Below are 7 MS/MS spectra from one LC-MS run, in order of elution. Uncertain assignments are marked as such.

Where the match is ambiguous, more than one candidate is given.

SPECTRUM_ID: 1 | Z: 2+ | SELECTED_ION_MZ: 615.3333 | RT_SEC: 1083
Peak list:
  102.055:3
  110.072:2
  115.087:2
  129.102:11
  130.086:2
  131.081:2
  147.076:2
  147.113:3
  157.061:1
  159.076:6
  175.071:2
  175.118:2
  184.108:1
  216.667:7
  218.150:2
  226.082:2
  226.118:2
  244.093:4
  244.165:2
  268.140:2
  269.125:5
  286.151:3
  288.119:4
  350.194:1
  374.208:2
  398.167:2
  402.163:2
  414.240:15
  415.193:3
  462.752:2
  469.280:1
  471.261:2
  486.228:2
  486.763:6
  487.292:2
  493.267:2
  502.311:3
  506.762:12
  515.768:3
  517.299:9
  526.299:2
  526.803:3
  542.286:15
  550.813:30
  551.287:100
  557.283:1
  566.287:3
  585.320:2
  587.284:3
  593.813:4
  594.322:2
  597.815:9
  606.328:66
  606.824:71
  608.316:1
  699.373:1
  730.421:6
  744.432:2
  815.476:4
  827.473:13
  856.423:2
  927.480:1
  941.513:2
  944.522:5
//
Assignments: y_1 = 147.113 | y_2 = 218.150 | y_5 = 502.311 | y_7 = 744.432 | y_8 = 815.476 | y_9 = 944.522 | y_10^2+ = 550.813 | b_2 = 286.151 | b_3 = 415.193 | b_4 = 486.228 | b_8 = 856.423 | b_9^2+ = 506.762 | b_10^2+ = 542.286 | y_1-18 = 129.102 | y_1-17 = 130.086 | y_9-17 = 927.480 | b_2-18 = 268.140 | b_2-17 = 269.125 | b_3-17 = 398.167 | a_1 = 102.055 | p-18^2+ = 606.328 | p-17^2+ = 606.824
Proposed peptides:
#1 EREAELGARAK (99%)
Mods: none
Stretches of unproven order: E5-L6, G7-A8
Likely also present: SAENPPSGSVRK (2+), giving b_2 = 159.076 | b_3 = 288.119 | b_4 = 402.163 | y_7 = 730.421 | y_8 = 827.473 | y_9 = 941.513

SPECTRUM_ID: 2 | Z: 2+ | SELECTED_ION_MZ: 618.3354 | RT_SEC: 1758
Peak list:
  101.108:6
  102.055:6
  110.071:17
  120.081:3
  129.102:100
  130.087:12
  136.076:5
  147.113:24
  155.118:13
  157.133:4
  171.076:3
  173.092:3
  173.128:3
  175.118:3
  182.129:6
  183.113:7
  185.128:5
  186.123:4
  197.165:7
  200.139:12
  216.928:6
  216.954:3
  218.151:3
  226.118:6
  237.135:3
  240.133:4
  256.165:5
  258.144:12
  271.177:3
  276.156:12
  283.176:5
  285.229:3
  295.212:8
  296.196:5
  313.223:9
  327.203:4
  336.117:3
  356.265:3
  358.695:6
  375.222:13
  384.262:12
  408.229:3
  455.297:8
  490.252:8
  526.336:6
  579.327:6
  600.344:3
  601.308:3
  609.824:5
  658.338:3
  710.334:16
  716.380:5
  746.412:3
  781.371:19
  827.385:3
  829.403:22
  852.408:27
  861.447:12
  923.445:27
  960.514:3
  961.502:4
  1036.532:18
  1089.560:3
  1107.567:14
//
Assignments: y_1 = 147.113 | y_2 = 276.156 | y_3 = 375.222 | y_4 = 490.252 | y_6 = 710.334 | y_7 = 781.371 | y_8 = 852.408 | y_9 = 923.445 | y_10 = 1036.532 | y_11 = 1107.567 | b_2 = 200.139 | b_3 = 313.223 | b_4 = 384.262 | b_5 = 455.297 | b_6 = 526.336 | b_8 = 746.412 | b_9 = 861.447 | b_10 = 960.514 | b_11 = 1089.560 | y_1-18 = 129.102 | y_1-17 = 130.087 | y_2-18 = 258.144 | b_2-18 = 182.129 | b_2-17 = 183.113 | b_3-18 = 295.212 | b_3-17 = 296.196 | b_7-18^2+ = 283.176 | a_1 = 101.108 | a_3 = 285.229 | a_4 = 356.265 | p-17^2+ = 609.824 | int AL-28 = 157.133 | int AL = 185.128 | int ALA = 256.165 | int ALAA = 327.203 | int GYD = 336.117 | imm E = 102.055 | imm Y = 136.076
Proposed peptides:
#1 KALAAAGYDVEK (99%)
Mods: none
Stretches of unproven order: G7-Y8

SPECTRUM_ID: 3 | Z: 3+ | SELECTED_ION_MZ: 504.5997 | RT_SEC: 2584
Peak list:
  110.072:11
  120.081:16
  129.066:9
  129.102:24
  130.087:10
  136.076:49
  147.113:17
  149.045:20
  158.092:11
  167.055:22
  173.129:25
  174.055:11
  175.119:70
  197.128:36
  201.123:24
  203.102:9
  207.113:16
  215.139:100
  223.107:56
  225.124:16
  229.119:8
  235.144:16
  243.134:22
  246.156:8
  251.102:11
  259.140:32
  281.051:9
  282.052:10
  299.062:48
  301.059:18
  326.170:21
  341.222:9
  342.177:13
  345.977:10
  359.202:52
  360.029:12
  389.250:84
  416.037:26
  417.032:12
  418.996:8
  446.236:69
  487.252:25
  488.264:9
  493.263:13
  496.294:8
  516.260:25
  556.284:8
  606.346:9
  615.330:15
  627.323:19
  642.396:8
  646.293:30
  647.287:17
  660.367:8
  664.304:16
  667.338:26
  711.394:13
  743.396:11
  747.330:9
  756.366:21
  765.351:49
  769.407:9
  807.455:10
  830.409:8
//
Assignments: y_1 = 147.113 | y_5 = 493.263 | y_6 = 606.346 | y_7 = 769.407 | b_4 = 516.260 | b_5 = 615.330 | b_6 = 743.396 | y_1-18 = 129.102 | y_1-17 = 130.087 | a_4 = 488.264 | imm Y = 136.076
Proposed peptides:
#1 REMVVQYISATSK (90%)
Mods: none
Stretches of unproven order: R1-V4, S9-S12

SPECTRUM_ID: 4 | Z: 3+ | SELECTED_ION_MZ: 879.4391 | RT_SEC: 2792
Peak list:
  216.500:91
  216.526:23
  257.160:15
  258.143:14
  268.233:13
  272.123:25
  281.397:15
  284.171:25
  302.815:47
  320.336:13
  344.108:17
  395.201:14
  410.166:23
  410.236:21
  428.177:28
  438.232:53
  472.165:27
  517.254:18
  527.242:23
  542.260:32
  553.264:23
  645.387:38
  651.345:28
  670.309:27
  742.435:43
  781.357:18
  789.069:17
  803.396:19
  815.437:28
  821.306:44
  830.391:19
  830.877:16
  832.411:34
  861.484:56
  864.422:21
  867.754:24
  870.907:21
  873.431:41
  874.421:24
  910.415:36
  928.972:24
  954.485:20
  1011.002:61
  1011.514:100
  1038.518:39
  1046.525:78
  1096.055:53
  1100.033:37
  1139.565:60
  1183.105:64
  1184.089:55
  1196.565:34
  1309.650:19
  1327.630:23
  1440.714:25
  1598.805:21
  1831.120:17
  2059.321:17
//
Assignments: y_3 = 438.232 | y_4 = 553.264 | y_6 = 781.357 | y_7 = 910.415 | y_8 = 1038.518 | y_9 = 1139.565 | y_10 = 1196.565 | y_11 = 1309.650 | y_17^2+ = 1011.002 | y_18^2+ = 1046.525 | y_19^2+ = 1096.055 | y_21^2+ = 1183.105 | b_3 = 272.123 | b_13 = 1327.630 | b_14 = 1440.714 | b_16 = 1598.805 | b_21^2+ = 1100.033 | y_2-18 = 257.160 | y_2-17 = 258.143 | y_14-17^2+ = 832.411 | b_5-18 = 428.177 | b_6-18 = 527.242 | p-18^3+ = 873.431
Proposed peptides:
#1 AAESSVAPSREELLGTKEVEDYQK (90%)
Mods: none
Stretches of unproven order: A1-E3, P8-L13, V19-E20, Y22-K24

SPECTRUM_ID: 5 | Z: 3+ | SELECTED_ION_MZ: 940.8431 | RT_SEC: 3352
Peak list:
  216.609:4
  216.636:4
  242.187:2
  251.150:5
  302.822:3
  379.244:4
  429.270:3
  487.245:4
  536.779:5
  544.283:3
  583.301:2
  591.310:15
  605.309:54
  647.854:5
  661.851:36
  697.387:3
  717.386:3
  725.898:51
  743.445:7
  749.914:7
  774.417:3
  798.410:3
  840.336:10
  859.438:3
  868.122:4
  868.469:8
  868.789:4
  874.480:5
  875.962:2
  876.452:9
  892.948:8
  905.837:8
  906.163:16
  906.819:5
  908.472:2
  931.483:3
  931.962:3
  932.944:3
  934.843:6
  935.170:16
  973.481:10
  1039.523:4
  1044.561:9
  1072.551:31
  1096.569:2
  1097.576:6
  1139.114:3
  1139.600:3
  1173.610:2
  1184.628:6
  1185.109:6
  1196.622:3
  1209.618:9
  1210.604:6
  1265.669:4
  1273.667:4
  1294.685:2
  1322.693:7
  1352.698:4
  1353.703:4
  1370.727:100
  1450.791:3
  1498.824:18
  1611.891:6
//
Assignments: y_4 = 429.270 | y_7 = 743.445 | y_12 = 1273.667 | y_13 = 1370.727 | y_14 = 1498.824 | y_14^2+ = 749.914 | y_15 = 1611.891 | y_21^2+ = 1139.114 | b_5 = 544.283 | b_8 = 859.438 | b_9 = 973.481 | b_9^2+ = 487.245 | b_10 = 1072.551 | b_10^2+ = 536.779 | b_11 = 1209.618 | b_11^2+ = 605.309 | b_12 = 1322.693 | b_12^2+ = 661.851 | b_13 = 1450.791 | b_13^2+ = 725.898 | b_14^2+ = 774.417 | b_16^2+ = 874.480 | b_22^2+ = 1196.622 | y_13-18 = 1352.698 | y_13-17 = 1353.703 | y_23-17^2+ = 1265.669 | b_13-17^2+ = 717.386 | a_10 = 1044.561 | p-18^3+ = 934.843 | p-17^3+ = 935.170 | int LK = 242.187 | int HL = 251.150 | int HLK = 379.244
Proposed peptides:
#1 SVSRNPFANVHLKPTVTNDRSAPLLS (90%)
Mods: none
Stretches of unproven order: S1-N5, P6-A8, T15-V16, T17-D19, R20-A22, P23-S26

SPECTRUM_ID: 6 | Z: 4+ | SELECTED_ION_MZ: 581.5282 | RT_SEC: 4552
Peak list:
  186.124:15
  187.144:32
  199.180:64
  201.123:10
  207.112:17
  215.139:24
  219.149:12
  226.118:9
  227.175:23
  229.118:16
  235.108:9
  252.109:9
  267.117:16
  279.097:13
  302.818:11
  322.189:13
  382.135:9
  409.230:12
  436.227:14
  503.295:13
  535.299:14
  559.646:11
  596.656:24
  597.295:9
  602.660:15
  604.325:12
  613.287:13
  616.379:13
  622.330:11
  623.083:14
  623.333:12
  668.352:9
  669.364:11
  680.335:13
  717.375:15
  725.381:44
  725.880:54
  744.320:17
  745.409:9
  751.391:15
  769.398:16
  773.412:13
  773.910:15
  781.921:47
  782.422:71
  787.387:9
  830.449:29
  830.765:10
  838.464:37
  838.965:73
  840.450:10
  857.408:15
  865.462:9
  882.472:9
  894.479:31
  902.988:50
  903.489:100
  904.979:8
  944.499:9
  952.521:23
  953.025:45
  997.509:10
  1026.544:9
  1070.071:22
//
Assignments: y_3 = 409.230 | y_5 = 613.287 | y_6 = 744.320 | y_7 = 857.408 | b_2 = 215.139 | a_2 = 187.144
Proposed peptides:
#1 TIIDMSSANGVDYVIMGM(ox)PHR (65%)
#2 TIIDMSSANGVDYVIM(ox)GMPHR (25%)

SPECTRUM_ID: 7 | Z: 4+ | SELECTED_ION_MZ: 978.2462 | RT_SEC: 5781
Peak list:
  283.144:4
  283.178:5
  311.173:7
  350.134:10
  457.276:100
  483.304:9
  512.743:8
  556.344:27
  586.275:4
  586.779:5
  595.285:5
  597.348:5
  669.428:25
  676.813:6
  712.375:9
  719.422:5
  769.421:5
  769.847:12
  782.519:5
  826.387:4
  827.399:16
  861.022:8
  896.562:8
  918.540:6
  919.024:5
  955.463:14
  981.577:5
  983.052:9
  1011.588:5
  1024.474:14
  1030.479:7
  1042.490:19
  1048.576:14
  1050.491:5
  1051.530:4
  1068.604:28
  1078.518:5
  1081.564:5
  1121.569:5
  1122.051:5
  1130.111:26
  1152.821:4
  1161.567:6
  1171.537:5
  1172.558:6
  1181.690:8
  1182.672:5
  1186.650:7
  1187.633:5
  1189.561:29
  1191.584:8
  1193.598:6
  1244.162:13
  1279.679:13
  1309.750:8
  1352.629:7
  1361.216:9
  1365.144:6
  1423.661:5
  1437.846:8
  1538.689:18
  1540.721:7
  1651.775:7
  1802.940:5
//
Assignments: y_5 = 457.276 | y_6 = 556.344 | y_7 = 669.428 | y_8 = 782.519 | y_9 = 896.562 | y_10 = 1011.588 | y_11 = 1068.604 | y_12 = 1181.690 | y_13 = 1309.750 | y_14 = 1437.846 | y_14^2+ = 719.422 | y_17^2+ = 861.022 | y_18^2+ = 918.540 | y_19^2+ = 983.052 | y_20^2+ = 1048.576 | y_21^2+ = 1130.111 | y_22^2+ = 1186.650 | y_23^2+ = 1244.162 | y_24^2+ = 1279.679 | y_25^2+ = 1361.216 | b_5 = 483.304 | b_6 = 597.348 | b_7 = 712.375 | b_8 = 827.399 | b_9 = 955.463 | b_10 = 1042.490 | b_11 = 1189.561 | b_11^2+ = 595.285 | b_12 = 1352.629 | b_12^2+ = 676.813 | b_13 = 1423.661 | b_14 = 1538.689 | b_14^2+ = 769.847 | b_15 = 1651.775 | b_15^2+ = 826.387 | b_24^2+ = 1365.144 | b_10-18 = 1024.474 | b_10-18^2+ = 512.743 | b_11-18 = 1171.537 | b_11-18^2+ = 586.275 | b_11-17^2+ = 586.779 | a_11 = 1161.567 | int VPGG = 311.173 | int YAD = 350.134
Proposed peptides:
#1 GGRIVNDDQSFYADIYMEDGLIKQIGDNLIVPGGVK (99%)
Mods: none
Stretches of unproven order: G1-V5, G20-I22, P32-K36

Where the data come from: This sample is of Mus musculus origin. NP40 lysis; anti-ARAF immunoprecipitation with protein-A magnetic beads; on-bead trypsin/LysC digestion; C18 StageTip desalting; nanoLC on a 50 cm C18 column; Q Exactive HF-X, data-dependent top-20 HCD, label-free. Recorded for this sample: strain: NRAS-mutated mouse melanoma cells; material: cultured melanoma cells; medium: HAM F-12 with 10% fetal bovine serum; extract: anti-ARAF immunoprecipitation, on-bead tryptic digest. For digestion, trypsin was used. MS2 spectra: HCD, acquired on Q Exactive HF-X.